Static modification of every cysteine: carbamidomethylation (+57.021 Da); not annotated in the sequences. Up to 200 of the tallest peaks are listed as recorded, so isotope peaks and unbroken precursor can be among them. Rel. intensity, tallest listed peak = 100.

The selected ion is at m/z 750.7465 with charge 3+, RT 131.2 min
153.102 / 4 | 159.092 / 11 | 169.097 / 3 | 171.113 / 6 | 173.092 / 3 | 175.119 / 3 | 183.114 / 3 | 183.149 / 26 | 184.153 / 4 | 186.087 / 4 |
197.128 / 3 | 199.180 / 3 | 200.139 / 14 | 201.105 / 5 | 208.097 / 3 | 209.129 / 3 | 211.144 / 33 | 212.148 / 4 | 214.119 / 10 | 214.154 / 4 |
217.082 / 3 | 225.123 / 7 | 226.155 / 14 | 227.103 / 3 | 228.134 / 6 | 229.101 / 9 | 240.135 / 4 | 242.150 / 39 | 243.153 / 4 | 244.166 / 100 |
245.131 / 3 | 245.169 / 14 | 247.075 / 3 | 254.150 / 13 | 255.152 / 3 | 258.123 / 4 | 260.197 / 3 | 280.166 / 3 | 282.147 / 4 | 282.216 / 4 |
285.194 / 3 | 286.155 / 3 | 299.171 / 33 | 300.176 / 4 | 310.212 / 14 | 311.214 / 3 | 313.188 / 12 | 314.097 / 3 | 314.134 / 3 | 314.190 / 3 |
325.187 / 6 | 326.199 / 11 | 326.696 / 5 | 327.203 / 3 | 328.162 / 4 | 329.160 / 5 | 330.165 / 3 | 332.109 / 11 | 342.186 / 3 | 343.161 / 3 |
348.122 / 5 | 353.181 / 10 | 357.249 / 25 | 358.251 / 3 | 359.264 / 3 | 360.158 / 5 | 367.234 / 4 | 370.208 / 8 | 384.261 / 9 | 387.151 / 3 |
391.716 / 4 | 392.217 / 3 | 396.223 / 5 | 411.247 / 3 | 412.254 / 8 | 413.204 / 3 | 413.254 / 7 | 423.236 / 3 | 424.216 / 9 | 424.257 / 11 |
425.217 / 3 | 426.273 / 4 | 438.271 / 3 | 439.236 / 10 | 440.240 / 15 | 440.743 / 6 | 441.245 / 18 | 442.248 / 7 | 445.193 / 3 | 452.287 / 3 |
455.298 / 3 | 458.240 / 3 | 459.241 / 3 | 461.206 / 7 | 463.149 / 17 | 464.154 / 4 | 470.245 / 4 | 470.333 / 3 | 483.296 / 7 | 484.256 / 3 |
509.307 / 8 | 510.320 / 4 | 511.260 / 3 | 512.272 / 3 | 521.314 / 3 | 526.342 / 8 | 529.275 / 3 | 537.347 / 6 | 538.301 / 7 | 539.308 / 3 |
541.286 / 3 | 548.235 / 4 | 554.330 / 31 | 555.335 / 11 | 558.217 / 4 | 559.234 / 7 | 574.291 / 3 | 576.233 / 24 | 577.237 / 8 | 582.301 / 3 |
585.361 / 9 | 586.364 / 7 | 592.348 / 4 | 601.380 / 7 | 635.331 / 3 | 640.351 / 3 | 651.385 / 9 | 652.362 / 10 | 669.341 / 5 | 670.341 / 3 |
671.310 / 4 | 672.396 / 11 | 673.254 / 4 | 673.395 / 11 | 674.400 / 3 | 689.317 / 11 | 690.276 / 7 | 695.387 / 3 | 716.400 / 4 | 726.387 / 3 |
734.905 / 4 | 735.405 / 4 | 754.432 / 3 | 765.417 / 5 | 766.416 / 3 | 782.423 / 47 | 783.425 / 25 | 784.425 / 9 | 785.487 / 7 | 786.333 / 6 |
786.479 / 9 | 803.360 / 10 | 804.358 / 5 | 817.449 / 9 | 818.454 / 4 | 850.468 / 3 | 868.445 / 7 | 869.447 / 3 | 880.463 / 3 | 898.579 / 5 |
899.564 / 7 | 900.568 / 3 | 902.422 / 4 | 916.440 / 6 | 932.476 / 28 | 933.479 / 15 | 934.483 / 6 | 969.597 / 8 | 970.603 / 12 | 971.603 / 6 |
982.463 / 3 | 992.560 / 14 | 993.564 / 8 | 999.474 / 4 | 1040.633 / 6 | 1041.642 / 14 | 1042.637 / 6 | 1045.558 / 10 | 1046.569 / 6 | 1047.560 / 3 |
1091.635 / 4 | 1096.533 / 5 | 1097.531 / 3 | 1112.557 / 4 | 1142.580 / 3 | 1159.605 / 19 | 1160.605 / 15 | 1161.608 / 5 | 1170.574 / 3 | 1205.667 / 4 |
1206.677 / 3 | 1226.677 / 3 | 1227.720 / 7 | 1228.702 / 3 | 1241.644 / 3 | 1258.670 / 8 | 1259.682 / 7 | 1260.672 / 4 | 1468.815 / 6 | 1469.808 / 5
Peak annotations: 244.166 is y2; 357.249 is y3; 470.333 is y4; 601.380 is y5; 716.400 is y6; 817.449 is y7; 932.476 is y8; 1045.558 is y9; 1159.605 is y10; 1258.670 is y11; 1468.815 is y13; 734.905 is y13++; 242.150 is b2; 299.171 is b3; 412.254 is b4; 483.296 is b5; 554.330 is b6; 651.385 is b7; 782.423 is b8; 992.560 is b10; 1091.635 is b11; 1205.667 is b12; 226.155 is y2-H2O; 1142.580 is y10-NH3; 1241.644 is y11-NH3; 726.387 is y13-NH3++; 225.123 is b2-NH3; 282.147 is b3-NH3; 214.154 is a2; 384.261 is a4; 455.298 is a5; 754.432 is a8; 169.097 is int AP; 171.113 is int GI; 183.149 is int PL-CO; 186.087 is int QG; 200.139 is int NI-CO; 201.105 is int PM-CO; 211.144 is int PL; 214.119 is int VN; 217.082 is int DT; 228.134 is int NI; 229.101 is int PM; 240.135 is int AAP; 245.131 is int MI; 247.075 is int DM; 310.212 is int PLV; 313.188 is int GIAA; 314.097 is int DTD-H2O; 327.203 is int LVN; 330.165 is int IDT; 332.109 is int DTD; 342.186 is int MPL; 343.161 is int NID; 348.122 is int TDM; 360.158 is int DMI; 370.208 is int QGIA; 424.257 is int PLVN; 439.236 is int PMPL; 445.193 is int IDTD; 461.206 is int TDMI; 463.149 is int DTDM; 652.362 is int PLVNID; 184.153 is int PL-CO isotope; 212.148 is int PL isotope; 243.153 is b2 isotope; 245.169 is y2 isotope; 300.176 is b3 isotope; 311.214 is int PLV isotope; 314.190 is int GIAA isotope; 358.251 is y3 isotope; 464.154 is int DTDM isotope; 555.335 is b6 isotope; 735.405 is y13++ isotope; 783.425 is b8 isotope; 784.425 is b8 2nd isotope; 818.454 is y7 isotope; 933.479 is y8 isotope; 934.483 is y8 2nd isotope; 993.564 is b10 isotope; 1046.569 is y9 isotope; 1160.605 is y10 isotope; 1161.608 is y10 2nd isotope; 1206.677 is b12 isotope; 1259.682 is y11 isotope; 1469.808 is y13 isotope
Rank 1: IQGIAAPMPLVNIDTDMIIPK (almost certain)
Mods: none | Molecular formula: C101H172N24O29S2 | Precursor mass error: +0.6 ppm | Share of listed intensity explained: 60% | Backbone bonds with an ion: 17 of 20 | Species: Ruegeria pomeroyi | Observed mass: 2249.218 Da

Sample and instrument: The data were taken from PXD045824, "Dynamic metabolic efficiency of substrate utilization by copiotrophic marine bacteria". Species in the dataset: Alteromonas macleodii and Ruegeria pomeroyi DSS-3. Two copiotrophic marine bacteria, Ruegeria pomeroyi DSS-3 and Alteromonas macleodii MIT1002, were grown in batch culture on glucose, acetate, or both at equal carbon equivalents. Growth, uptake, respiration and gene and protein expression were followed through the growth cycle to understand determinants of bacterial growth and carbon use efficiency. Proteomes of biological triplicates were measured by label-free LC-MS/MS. Sample details: strain: DSS-3; material: cells; medium: acetate. Cleavage enzyme: trypsin. MS instrument: Orbitrap Fusion.